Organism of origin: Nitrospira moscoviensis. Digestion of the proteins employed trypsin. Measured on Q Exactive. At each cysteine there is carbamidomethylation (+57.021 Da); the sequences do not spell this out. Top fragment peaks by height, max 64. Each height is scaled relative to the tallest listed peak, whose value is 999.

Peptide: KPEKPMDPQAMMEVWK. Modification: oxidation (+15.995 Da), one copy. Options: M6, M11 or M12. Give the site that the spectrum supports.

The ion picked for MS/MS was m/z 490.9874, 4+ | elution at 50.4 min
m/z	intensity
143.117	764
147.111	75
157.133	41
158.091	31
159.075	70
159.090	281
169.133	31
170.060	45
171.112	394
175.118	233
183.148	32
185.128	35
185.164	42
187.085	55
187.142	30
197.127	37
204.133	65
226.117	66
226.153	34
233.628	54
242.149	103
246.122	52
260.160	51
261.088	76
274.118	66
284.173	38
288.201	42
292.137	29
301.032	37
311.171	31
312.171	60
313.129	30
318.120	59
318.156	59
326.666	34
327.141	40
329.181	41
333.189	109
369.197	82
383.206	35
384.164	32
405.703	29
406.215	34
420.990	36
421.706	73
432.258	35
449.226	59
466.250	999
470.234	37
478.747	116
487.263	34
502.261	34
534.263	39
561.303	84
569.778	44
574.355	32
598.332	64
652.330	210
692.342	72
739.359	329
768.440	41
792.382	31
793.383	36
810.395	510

The peptide is KPEKPM(ox)DPQAMMEVWK; the site is M6. Judged by b7 2+ at 421.706, b9 2+ at 534.263 and b10 2+ at 569.778, the fit is to M6 and not to M11. With the modification on M6 there is a fit to b7 2+ at 421.706, b10 2+ at 569.778 and y5 at 692.342; with it on M12 there is not.

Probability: 99%
Identified fragments: 147.111 (y1) | 159.090 (immonium W) | 226.153 (b2) | 242.149 (b4 2+) | 333.189 (y2) | 421.706 (b7 2+) | 432.258 (y3) | 470.234 (b8 2+) | 534.263 (b9 2+) | 561.303 (y4) | 569.778 (b10 2+) | 692.342 (y5)